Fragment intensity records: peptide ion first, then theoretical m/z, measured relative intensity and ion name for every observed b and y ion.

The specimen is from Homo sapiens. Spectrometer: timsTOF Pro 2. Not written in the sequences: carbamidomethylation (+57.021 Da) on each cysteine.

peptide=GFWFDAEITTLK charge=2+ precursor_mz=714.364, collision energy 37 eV
1223.631 (72.9) y10;
1037.551 (94.9) y9;
890.483 (100.0) y8;
775.456 (91.5) y7;
704.419 (18.6) y6;
575.376 (57.6) y5;
538.245 (55.9) b4;
462.292 (94.9) y4;
391.176 (61.0) b3

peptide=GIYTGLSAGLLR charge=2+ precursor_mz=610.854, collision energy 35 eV
1050.594 (34.6) y10;
887.531 (41.1) y9;
786.483 (100.0) y8;
729.462 (19.6) y7;
616.378 (86.9) y6;
529.346 (21.5) y5;
492.245 (48.6) b5;
458.309 (49.5) y4;
334.176 (50.5) b3;
288.203 (44.8) y2;
175.119 (10.3) y1

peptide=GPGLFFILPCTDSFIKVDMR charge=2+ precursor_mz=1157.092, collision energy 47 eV
1468.692 (56.1) y12;
1318.650 (24.4) b12;
995.534 (100.0) y8;
845.492 (63.4) b8;
732.408 (58.5) b7;
619.324 (29.3) b6;
472.255 (58.5) b5

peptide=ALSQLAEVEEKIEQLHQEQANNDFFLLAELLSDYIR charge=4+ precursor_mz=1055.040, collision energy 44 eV
1669.831 (15.8) b29^2;
1569.791 (18.0) b27^2;
1513.249 (78.4) b26^2;
1456.707 (64.7) b25^2;
1452.810 (16.6) y12;
1389.198 (25.9) y23^2;
1383.172 (48.2) b24^2;
1309.638 (35.3) b23^2;
1305.741 (16.6) y11;
1252.125 (22.3) b22^2;
1195.103 (7.2) b21^2;
1192.657 (56.8) y10;
1138.082 (9.4) b20^2;
1102.563 (9.4) b19^2;
1079.573 (20.9) y9;
1071.547 (25.2) y18^2;
1070.536 (34.5) b10;
1038.534 (15.1) b18^2;
1008.536 (23.7) y8;
941.494 (7.9) b9;
879.493 (23.0) y7;
812.451 (9.4) b8;
766.409 (59.7) y6;
726.909 (42.5) y12^2;
653.325 (100.0) y5;
584.340 (19.4) b6;
566.293 (43.2) y4;
513.303 (20.9) b5;
451.266 (60.4) y3;
400.219 (18.0) b4;
288.203 (18.0) y2

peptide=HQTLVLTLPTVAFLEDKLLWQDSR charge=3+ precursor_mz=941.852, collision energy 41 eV
1620.838 (13.2) y13;
1402.733 (48.3) y11;
1279.715 (49.4) y22^2;
1229.191 (100.0) y21^2;
1203.710 (25.3) b11;
1172.649 (50.5) y20^2;
1160.606 (41.7) y9;
1123.115 (75.8) y19^2;
1067.120 (23.1) b19^2;
1066.573 (61.5) y18^2;
1045.579 (37.4) y8;
1016.049 (12.1) y17^2;
1010.578 (35.2) b18^2;
959.507 (47.2) y16^2;
917.484 (22.0) y7;
906.541 (34.1) b8;
860.457 (83.5) y14^2;
810.923 (27.5) y13^2;
804.400 (29.7) y6;
793.457 (41.7) b7;
692.409 (43.9) b6;
691.316 (23.1) y5;
645.328 (53.9) y10^2;
637.877 (28.6) b12^2;
602.358 (26.4) b11^2;
579.325 (33.0) b5;
480.257 (24.2) b4;
262.151 (38.5) y2

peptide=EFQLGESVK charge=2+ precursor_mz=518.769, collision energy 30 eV
907.488 (15.2) y8;
760.420 (14.1) y7;
632.361 (25.3) y6;
519.277 (100.0) y5;
518.261 (14.6) b4;
462.256 (12.9) y4;
405.177 (27.0) b3;
333.213 (25.9) y3;
277.118 (5.6) b2;
246.181 (30.9) y2

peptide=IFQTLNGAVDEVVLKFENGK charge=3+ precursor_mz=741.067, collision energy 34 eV
1618.844 (15.1) y15;
1504.801 (13.7) y14;
1376.742 (28.8) y12;
1277.674 (53.4) y11;
1054.555 (31.5) y19^2;
981.021 (56.2) y18^2;
916.991 (52.1) y17^2;
866.467 (91.8) y16^2;
835.467 (63.0) y7;
809.925 (47.9) y15^2;
752.904 (67.1) y14^2;
724.393 (34.3) y13^2;
722.383 (67.1) y6;
717.393 (49.3) b6;
639.340 (35.6) y11^2;
594.288 (13.7) y5;
581.827 (13.7) y10^2;
490.266 (32.9) b4;
447.220 (82.2) y4;
389.218 (17.8) b3;
318.177 (100.0) y3;
261.160 (13.7) b2

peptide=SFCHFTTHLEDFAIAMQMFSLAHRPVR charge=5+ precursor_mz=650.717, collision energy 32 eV
1018.420 (30.5) b8;
853.885 (44.1) b14^2;
797.343 (53.4) b13^2;
780.313 (49.1) b6;
761.825 (45.8) b12^2;
736.884 (53.4) y12^2;
735.437 (11.0) y6;
688.290 (41.5) b11^2;
671.364 (78.0) y11^2;
607.335 (50.0) y10^2;
541.815 (90.7) y9^2;
532.197 (18.6) b4;
509.714 (35.6) b8^2;
468.280 (40.7) y8^2;
395.138 (10.2) b3;
371.240 (47.5) y3;
332.704 (100.0) y5^2;
264.174 (78.0) y4^2

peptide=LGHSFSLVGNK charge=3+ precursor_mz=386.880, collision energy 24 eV
629.304 (38.7) b6;
542.272 (43.6) b5;
530.330 (24.2) y5;
417.246 (95.2) y4;
395.204 (58.1) b4;
318.177 (100.0) y3;
308.172 (96.8) b3;
261.156 (41.9) y2